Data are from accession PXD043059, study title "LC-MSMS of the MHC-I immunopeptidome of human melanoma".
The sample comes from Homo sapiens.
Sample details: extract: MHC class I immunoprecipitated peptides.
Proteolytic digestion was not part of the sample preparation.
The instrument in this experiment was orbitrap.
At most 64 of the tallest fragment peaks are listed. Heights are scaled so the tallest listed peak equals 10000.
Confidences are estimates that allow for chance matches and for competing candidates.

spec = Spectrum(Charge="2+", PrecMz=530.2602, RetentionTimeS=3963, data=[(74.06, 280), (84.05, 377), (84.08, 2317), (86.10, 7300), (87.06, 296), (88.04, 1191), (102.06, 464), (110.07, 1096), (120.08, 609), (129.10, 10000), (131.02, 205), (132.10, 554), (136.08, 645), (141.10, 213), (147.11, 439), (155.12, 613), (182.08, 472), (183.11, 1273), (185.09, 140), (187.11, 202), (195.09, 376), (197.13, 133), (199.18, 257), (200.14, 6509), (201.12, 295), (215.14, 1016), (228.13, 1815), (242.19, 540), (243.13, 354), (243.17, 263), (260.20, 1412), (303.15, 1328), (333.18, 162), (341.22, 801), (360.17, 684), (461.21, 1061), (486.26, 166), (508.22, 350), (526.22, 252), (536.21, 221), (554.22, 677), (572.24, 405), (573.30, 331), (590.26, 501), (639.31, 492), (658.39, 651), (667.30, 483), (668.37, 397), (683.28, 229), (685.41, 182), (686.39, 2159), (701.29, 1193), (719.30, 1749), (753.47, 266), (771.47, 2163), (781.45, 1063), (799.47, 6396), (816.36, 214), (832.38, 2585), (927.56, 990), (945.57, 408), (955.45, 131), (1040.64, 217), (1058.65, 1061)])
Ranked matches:
* NLIEETGHF (0.99)
Molecular formula: C47H70N12O16
Calculated mass: 1058.5033 Da
Error: +2.4 ppm
Share of listed intensity explained: 41%
Backbone bonds with an ion: 6 of 8
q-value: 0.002
Neutral mass: 1058.506 Da
Peak identities: 303.15 [y2] | 360.17 [y3] | 461.21 [y4] | 590.26 [y5] | 719.30 [y6] | 832.38 [y7] | 228.13 [b2] | 341.22 [b3] | 572.24 [y5-H2O] | 701.29 [y6-H2O] | 87.06 [a1] | 200.14 [a2] | 74.06 [Imm-T] | 84.05 [Imm-E-H2O] | 86.10 [Imm-L/I] | 102.06 [Imm-E] | 110.07 [Imm-H] | 120.08 [Imm-F]